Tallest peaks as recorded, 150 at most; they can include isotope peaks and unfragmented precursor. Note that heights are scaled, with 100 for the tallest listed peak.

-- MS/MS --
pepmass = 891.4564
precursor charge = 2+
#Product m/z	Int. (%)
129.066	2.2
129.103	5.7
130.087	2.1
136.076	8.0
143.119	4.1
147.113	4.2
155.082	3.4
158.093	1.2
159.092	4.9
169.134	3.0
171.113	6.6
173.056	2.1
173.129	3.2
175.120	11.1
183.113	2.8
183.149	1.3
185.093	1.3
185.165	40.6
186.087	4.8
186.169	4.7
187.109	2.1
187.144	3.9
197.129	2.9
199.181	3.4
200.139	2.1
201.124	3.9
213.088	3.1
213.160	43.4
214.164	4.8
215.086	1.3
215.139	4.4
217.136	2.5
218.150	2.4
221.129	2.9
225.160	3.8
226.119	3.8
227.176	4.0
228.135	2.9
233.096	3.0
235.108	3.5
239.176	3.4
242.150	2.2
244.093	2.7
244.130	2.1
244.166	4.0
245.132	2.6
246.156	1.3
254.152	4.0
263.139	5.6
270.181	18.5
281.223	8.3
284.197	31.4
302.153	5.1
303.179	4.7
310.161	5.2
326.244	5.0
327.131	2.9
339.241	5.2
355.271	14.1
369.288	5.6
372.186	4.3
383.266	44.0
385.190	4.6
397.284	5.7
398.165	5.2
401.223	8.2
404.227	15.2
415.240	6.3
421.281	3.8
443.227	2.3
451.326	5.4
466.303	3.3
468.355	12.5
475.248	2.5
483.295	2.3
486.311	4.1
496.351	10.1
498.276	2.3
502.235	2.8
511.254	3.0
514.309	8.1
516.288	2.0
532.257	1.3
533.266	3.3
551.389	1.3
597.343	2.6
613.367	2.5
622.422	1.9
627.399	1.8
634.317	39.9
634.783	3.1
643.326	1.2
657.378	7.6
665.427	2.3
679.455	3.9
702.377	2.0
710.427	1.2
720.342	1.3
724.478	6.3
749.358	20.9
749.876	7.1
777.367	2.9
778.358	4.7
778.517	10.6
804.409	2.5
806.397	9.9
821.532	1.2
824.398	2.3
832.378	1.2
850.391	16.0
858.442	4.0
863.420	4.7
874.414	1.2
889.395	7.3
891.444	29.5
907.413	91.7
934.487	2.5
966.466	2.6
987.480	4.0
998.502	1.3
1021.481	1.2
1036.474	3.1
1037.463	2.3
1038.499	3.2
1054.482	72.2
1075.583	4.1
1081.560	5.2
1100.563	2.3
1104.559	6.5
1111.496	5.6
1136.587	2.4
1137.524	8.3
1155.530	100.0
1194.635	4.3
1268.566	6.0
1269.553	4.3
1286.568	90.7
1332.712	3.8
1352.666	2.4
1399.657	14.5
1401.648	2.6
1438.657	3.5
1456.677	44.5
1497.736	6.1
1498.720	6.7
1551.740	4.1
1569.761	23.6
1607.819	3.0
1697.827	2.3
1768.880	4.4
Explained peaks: 175.120 = y1 | 246.156 = y2 | 303.179 = y3 | 404.227 = y4 | 533.266 = y5 | 634.317 = y6 | 850.391 = y8 | 907.413 = y9 | 1054.482 = y10 | 1155.530 = y11 | 1286.568 = y12 | 1399.657 = y13 | 1456.677 = y14 | 1569.761 = y15 | 213.160 = b2 | 326.244 = b3 | 383.266 = b4 | 496.351 = b5 | 158.093 = y1-NH3 | 832.378 = y8-H2O | 889.395 = y9-H2O | 1036.474 = y10-H2O | 1037.463 = y10-NH3 | 1137.524 = y11-H2O | 1268.566 = y12-H2O | 1269.553 = y12-NH3 | 634.783 = y12-H2O^2 | 1438.657 = y14-H2O | 1551.740 = y15-H2O | 710.427 = b7-H2O | 185.165 = a2 | 355.271 = a4 | 468.355 = a5 | 129.066 = int. GA | 143.119 = int. LG-CO | 171.113 = int. LG | 199.181 = int. IL-CO | 215.086 = int. MT-H2O | 217.136 = int. LM-CO | 227.176 = int. IL | 233.096 = int. MT | 245.132 = int. LM | 284.197 = int. ILG | 302.153 = int. GLM | 397.284 = int. ILGL | 415.240 = int. LGLM | 186.169 = a2 13C | 214.164 = b2 13C
Ranking: {"VILGLMTFGTDTETGAR": "firm"}
Modifications: none | Formula: C77H128N20O26S | Share of listed intensity explained: 66% | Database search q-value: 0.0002 | Measured neutral mass: 1780.898 Da | Order not fixed by the main ion series: V1-I2, T10-D11

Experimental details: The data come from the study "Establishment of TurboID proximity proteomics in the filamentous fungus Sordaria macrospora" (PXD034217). This sample is of Sordaria macrospora origin. The sample: material: mycelium; medium: Sordaria Westergaard's medium with 50 nM biotin and 40 mg/L arginine; time: 4 days growth; treatment: biotin boost 10 µM, 30 min; extract: biotin affinity purification (Strep-Tactin). Proteins were proteolysed with trypsin. Spectrometer: Q Exactive HF. Fragment m/z values are singly charged equivalents where a charge could be assigned, and as recorded otherwise.